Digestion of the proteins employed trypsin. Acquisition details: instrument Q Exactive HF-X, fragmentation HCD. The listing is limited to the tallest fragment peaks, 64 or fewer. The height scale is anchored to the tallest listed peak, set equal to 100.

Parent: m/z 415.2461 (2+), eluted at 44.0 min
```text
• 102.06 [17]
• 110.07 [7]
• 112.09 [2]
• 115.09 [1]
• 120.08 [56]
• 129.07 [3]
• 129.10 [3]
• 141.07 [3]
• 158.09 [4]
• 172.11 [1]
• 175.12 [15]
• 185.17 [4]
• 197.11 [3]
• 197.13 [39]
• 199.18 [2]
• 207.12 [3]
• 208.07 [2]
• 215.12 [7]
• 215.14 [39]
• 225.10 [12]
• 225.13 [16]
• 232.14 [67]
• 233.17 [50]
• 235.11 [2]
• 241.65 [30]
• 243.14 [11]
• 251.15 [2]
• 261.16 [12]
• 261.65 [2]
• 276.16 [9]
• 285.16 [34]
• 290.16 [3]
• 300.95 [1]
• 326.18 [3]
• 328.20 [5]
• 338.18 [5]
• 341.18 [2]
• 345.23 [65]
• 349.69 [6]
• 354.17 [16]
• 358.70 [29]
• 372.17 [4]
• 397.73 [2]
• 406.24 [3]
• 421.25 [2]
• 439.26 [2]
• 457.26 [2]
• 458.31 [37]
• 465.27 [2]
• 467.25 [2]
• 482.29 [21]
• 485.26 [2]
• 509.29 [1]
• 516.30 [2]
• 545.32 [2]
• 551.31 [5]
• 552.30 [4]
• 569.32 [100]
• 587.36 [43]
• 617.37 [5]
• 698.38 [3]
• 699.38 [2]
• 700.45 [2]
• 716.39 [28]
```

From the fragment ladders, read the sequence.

Given a precursor m/z of 415.2461 and a charge of 2+, the neutral mass equals 828.478 Da.

The y ladder begins at 19.018 (water plus a proton) and is read from the C-terminus:
y1 175.12: +156.10 = R
y2 232.14: +57.02 = G
y3 345.23: +113.09 = L/I
y4 458.31: +113.08 = L/I
y5 587.36: +129.05 = E
y6 700.45: +113.09 = L/I
Gap between the last y ion and the whole peptide (MH+): 129.03 = E

The assignment is ELELIGR, and calculation gives its mass as 828.471 Da. The ladders do not distinguish L from I.

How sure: secure
Fragment matches: a1 at 102.06, Imm-R-NH3 at 112.09, y1-NH3 at 158.09, y1 at 175.12, y2-NH3 at 215.12, a2 at 215.14, b2-H2O at 225.13, y2 at 232.14, b2 at 243.14, y3-NH3 at 328.20, y3 at 345.23, b3-H2O at 354.17, y4 at 458.31, b4-H2O at 467.25, y5 at 587.36, y6 at 700.45